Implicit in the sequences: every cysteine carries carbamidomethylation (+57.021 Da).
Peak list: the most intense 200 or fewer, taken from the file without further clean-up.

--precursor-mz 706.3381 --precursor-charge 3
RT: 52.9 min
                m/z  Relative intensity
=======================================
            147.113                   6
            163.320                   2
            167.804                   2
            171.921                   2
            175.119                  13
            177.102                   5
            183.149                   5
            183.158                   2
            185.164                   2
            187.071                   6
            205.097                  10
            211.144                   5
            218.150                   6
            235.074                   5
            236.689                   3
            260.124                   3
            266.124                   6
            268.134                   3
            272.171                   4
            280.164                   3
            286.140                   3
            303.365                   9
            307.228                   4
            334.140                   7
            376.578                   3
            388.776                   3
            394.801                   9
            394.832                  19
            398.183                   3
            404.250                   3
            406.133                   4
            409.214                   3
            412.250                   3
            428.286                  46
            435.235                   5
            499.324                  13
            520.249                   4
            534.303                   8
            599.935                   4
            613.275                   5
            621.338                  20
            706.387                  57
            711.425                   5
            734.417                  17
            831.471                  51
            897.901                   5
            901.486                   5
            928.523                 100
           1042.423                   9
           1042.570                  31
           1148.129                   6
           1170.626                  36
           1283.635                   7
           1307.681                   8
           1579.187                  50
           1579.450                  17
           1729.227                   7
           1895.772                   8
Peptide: FGEESPYHQNPPLSVYPR (confidence 99%)
Monoisotopic mass: 2116.0014 Da; Error: -4.2 ppm; Intensity explained: 49%; Bonds covered: 13 of 17; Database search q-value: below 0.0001; From protein: Pyruvate kinase (A0A3Q0KH21); Residues: 22-39; Order not shown by the fragments: F1-G2, E4-Y7
Fragment ions: y1 at 175.119 | a2 at 177.102 | int PL-CO at 183.149 | int GE at 187.071 | b2 at 205.097 | int PL at 211.144 | int HQ at 266.124 | y2 at 272.171 | b3 at 334.140 | int PYH at 398.183 | y3 at 435.235 | y4 at 534.303 | y5 at 621.338 | y6 at 734.417 | y7 at 831.471 | y8 at 928.523 | y9 at 1042.570 | y10 at 1170.626 | y11 at 1307.681

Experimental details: Species of origin: Schistosoma mansoni. Sample conditions: material: esophageal fragment of adult worm; time: adult, 45 days after mouse infection. Protein digestion was performed with trypsin. MS/MS acquired on Q Exactive HF.